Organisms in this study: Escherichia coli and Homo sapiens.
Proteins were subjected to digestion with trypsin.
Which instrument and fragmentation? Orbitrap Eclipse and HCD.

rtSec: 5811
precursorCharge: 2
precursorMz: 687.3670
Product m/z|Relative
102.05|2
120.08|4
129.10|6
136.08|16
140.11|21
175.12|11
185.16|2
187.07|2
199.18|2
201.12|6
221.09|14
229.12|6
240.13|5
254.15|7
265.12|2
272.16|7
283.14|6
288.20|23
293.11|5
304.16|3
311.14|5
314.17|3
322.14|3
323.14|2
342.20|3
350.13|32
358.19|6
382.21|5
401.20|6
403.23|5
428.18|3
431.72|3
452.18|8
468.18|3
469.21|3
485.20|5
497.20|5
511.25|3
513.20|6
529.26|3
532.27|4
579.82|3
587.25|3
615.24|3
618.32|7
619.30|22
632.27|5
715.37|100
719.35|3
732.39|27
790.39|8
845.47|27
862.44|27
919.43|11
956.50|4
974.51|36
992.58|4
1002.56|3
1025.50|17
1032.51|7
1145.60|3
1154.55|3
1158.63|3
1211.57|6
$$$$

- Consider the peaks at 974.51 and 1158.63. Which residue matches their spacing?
  The residue matching the gap of 184.12 is lysine (K) with propionylation, residue mass 184.12.

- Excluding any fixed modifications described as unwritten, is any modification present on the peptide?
  Yes. Reportable: propionylation on K4.

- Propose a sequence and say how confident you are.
  GASK[Propionyl]EILSEVER, very likely

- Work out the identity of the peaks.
  immonium E at 102.05 | y1 at 175.12 | internal LS at 201.12 | internal EV at 229.12 | internal SK[Propionyl]-H2O at 254.15 | internal SK[Propionyl] at 272.16 | y2 at 304.16 | internal K[Propionyl]E at 314.17 | b4-H2O at 382.21 | internal SK[Propionyl]E at 401.20 | y3 at 403.23 | b5-H2O at 511.25 | b5 at 529.26 | y4 at 532.27 | y9++ at 579.82 | y5 at 619.30 | y6 at 732.39 | y7 at 845.47 | y8-H2O at 956.50 | y8 at 974.51 | y9 at 1158.63

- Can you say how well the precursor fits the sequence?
  The calculated value is m/z 687.3672, and the resulting error is -0.3 ppm.